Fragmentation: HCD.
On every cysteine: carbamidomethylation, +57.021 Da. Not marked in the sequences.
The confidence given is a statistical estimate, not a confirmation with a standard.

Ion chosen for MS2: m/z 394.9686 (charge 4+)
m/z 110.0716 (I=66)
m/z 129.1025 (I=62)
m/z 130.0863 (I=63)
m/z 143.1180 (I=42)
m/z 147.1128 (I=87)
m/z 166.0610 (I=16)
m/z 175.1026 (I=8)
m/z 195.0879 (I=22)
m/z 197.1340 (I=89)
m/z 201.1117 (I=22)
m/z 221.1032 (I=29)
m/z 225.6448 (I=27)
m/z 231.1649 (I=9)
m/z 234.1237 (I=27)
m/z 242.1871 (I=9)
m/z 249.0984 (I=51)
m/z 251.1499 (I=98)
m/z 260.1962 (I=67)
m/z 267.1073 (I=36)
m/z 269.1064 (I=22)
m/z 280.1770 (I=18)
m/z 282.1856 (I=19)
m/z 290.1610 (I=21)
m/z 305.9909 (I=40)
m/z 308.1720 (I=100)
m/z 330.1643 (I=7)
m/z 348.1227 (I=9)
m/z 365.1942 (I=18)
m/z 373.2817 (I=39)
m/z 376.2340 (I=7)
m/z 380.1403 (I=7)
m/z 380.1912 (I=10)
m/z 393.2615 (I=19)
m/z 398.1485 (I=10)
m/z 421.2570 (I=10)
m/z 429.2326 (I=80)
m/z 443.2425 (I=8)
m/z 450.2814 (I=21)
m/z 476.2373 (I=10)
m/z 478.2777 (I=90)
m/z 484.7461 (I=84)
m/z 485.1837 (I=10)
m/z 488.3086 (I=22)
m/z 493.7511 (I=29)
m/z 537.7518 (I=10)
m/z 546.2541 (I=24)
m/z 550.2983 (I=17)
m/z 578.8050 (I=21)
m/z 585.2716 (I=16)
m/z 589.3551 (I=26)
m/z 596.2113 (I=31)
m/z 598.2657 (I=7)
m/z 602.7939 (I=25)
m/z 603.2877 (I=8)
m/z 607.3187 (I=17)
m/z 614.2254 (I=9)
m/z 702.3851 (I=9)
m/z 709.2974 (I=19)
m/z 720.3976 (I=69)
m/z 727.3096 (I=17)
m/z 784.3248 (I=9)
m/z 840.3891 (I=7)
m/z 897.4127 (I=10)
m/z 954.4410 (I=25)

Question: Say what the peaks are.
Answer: 308.1720 -> b3 | 251.1499 -> b2 | 478.2777 -> b5 | 147.1128 -> y1 | 484.7461 -> y8-H2O++ | 429.2326 -> b8++ | 720.3976 -> b7 | 260.1962 -> y2 | 110.0716 -> immonium H | 130.0863 -> y1-NH3 | 129.1025 -> y1-H2O | 249.0984 -> EH-H2O internal | 373.2817 -> y3 | 267.1073 -> EH internal | 493.7511 -> y8++ | 589.3551 -> y5 | 602.7939 -> b11++ | 195.0879 -> HG internal | 488.3086 -> y4 | 269.1064 -> HM internal | 578.8050 -> y10++ | 290.1610 -> b3-H2O | 450.2814 -> a5 | 393.2615 -> a4 | 280.1770 -> a3 | 365.1942 -> HGLG internal | 550.2983 -> y9++ | 421.2570 -> b4 | 485.1837 -> HMTD internal | 380.1912 -> LEH internal | 398.1485 -> EHM internal | 348.1227 -> MTD internal | 242.1871 -> y2-H2O | 702.3851 -> b7-H2O | 380.1403 -> EHM-H2O internal | 330.1643 -> TDL internal

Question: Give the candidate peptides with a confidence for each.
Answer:
1. LHGLGLEHMTDLLK (prob. 0.99)

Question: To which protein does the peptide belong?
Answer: Ankyrin repeat, SAM and basic leucine zipper domain-containing protein 1 (ASZ1, Q8WWH4), residues 283 to 296.